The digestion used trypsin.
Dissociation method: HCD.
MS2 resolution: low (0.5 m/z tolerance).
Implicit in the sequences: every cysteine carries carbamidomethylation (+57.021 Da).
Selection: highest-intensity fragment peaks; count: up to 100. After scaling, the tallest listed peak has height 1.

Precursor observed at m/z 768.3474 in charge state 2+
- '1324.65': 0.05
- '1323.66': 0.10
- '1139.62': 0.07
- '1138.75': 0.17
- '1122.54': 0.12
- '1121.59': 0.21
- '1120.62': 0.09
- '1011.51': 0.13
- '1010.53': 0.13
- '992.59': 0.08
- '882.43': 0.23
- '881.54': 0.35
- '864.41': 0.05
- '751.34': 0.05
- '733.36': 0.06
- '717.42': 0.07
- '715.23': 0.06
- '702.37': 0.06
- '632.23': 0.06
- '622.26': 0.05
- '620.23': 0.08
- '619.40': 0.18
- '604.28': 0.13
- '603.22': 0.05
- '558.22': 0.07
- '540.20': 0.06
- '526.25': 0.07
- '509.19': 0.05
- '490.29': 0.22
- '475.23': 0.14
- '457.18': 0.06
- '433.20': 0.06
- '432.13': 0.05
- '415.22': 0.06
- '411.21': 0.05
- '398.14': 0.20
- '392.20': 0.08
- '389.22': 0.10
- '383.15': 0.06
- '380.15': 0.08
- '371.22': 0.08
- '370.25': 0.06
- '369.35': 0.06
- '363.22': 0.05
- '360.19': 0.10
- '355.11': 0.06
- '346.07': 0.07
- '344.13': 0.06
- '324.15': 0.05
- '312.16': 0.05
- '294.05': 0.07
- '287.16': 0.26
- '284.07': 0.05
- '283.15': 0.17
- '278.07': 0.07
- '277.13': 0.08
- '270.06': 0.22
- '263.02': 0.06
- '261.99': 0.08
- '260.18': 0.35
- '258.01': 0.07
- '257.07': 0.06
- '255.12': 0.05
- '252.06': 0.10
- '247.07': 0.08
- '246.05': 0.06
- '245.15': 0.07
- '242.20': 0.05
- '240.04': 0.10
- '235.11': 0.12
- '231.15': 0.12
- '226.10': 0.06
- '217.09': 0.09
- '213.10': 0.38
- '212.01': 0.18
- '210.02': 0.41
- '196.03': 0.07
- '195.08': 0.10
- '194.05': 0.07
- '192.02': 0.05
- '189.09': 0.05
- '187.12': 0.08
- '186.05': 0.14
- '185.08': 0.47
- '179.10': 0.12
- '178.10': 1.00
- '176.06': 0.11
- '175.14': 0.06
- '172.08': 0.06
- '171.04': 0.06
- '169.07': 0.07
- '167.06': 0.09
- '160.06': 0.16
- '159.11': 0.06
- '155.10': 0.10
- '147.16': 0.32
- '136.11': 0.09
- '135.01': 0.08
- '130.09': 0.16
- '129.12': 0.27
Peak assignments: 129.12 is y1-H2O; 147.16 is y1; 185.08 is a2; 195.08 is b2-H2O; 213.10 is b2; 252.06 is b3-H2O; 260.18 is y2; 270.06 is b3; 370.25 is a4; 371.22 is y3-H2O; 380.15 is b4-H2O; 389.22 is y3; 398.14 is b4; 490.29 is y4; 509.19 is b5-NH3; 526.25 is b5; 619.40 is y5; 620.23 is y5 isotope; 864.41 is y7-NH3; 881.54 is y7; 882.43 is y7 isotope; 1010.53 is y8; 1120.62 is y9-H2O; 1121.59 is y9-NH3; 1122.54 is y9-NH3 isotope; 1323.66 is y11; 1324.65 is y11 isotope
Candidate: DPGQQEN(deam)FETELK
Confidence in the match: very likely
PTMs: deamidation on N7
Mass error: +1.0 ppm
Intensity explained: 39%
Cleavages seen: 10 of 12
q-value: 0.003
Observed mass: 1534.680 Da
Order not fixed by the main ion series: D1-P2, N7-F8